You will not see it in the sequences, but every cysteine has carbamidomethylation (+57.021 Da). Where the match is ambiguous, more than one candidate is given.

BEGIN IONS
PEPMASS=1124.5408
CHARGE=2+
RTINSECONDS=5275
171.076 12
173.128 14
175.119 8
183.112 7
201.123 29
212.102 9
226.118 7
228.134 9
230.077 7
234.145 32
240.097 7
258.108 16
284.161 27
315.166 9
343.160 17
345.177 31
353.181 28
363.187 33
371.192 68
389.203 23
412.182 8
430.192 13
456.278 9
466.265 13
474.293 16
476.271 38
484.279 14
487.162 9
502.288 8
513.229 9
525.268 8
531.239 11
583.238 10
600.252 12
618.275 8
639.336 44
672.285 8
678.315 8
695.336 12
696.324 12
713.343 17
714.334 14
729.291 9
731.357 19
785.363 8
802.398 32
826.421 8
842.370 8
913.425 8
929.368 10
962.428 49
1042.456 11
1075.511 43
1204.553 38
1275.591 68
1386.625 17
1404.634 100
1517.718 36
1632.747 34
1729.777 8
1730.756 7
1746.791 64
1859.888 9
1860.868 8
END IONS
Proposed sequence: ISTSINDIEAELCYYIESK [99%]
Modified residues: only the fixed ones
Elemental formula: C98H154N22O36S
Theoretical neutral mass: 2247.0617 Da
Precursor error: +2.4 ppm
Protein: Phosphoribosylformylglycinamidine synthase (A0A7M7QV66)
Peak labels:
- 234.145: y2
- 363.187: y3
- 476.271: y4
- 639.336: y5
- 802.398: y6
- 962.428: y7
- 1075.511: y8
- 1204.553: y9
- 1275.591: y10
- 1404.634: y11
- 1517.718: y12
- 1632.747: y13
- 1746.791: y14
- 1859.888: y15
- 201.123: b2
- 389.203: b4
- 502.288: b5
- 731.357: b7
- 345.177: y3-H2O
- 1386.625: y11-H2O
- 183.112: b2-H2O
- 284.161: b3-H2O
- 371.192: b4-H2O
- 484.279: b5-H2O
- 713.343: b7-H2O
- 714.334: b7-NH3
- 173.128: a2
- 474.293: a5
- 228.134: int IN
- 230.077: int ND
- 315.166: int SIN
- 343.160: int IND
- 430.192: int SIND
- 487.162: int CYY
- 600.252: int LCYY

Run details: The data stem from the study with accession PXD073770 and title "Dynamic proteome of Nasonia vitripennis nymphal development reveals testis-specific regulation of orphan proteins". Sample origin: Nasonia vitripennis. The proteins had been digested by trypsin. Measurements were performed with Q Exactive HF as the instrument.